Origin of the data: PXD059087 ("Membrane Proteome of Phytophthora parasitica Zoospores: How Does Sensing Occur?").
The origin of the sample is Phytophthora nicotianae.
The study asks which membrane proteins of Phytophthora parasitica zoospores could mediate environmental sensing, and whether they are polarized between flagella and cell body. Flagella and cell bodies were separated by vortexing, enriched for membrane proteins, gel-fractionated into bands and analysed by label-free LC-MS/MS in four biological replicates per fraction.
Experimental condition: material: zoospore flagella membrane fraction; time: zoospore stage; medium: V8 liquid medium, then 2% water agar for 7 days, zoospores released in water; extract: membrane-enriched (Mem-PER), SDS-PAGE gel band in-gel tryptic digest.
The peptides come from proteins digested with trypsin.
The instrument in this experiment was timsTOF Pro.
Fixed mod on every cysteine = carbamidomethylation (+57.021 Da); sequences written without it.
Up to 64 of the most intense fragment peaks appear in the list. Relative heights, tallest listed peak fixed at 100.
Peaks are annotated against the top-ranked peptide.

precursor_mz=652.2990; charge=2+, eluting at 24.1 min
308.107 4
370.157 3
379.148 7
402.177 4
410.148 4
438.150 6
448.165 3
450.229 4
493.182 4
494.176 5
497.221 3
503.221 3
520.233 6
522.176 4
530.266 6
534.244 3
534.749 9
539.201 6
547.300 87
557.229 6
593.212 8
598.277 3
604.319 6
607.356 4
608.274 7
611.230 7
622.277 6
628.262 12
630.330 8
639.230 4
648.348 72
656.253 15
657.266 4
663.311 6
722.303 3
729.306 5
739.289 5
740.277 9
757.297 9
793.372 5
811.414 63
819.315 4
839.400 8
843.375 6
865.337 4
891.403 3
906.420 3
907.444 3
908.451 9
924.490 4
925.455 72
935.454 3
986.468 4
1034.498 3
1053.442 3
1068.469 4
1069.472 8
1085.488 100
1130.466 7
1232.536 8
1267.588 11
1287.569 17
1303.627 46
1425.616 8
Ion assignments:
308.107 internal FC
379.148 b3+
493.182 b4+
530.266 y4-NH3+
534.244 y8-H2O++
547.300 y4+
608.274 y9-NH3++
630.330 y5-H2O+
639.230 b5-NH3+
648.348 y5+
656.253 b5+
729.306 a6+
739.289 b6-H2O+
740.277 b6-NH3+
757.297 b6+
811.414 y6+
907.444 y7-H2O+
925.455 y7+
1068.469 y8-NH3+
1085.488 y8+
1232.536 y9+
ID: AFCNYTPFQR
P(correct): 0.99
Alternative assignments: none
Modified residues: only the fixed ones; Chemical formula: C59H82N16O16S; Error: +1.5 ppm; Explained intensity: 64%; Bonds covered: 6 of 9; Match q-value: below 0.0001